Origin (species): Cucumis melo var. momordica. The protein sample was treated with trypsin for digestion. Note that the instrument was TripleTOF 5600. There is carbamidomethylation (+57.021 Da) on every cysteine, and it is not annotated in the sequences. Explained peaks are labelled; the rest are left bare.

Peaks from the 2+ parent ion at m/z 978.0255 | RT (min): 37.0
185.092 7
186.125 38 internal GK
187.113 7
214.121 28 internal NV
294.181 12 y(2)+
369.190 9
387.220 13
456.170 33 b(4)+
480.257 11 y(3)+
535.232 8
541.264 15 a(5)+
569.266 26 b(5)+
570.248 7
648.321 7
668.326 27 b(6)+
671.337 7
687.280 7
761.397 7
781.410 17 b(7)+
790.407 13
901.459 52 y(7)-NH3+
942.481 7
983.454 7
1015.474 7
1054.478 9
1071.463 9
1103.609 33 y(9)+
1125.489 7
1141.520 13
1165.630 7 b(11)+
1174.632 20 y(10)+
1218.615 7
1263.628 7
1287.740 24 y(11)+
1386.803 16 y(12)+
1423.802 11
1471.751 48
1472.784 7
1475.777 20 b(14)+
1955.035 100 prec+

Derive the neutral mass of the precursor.
Using (m/z − 1.00728) × 2, the mass is 1954.036 Da.

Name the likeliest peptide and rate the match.
[Gln->pyro-Glu]-QESQIVLAGKQPNVWFK, probability 99%

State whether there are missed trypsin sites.
1 skipped, after K10.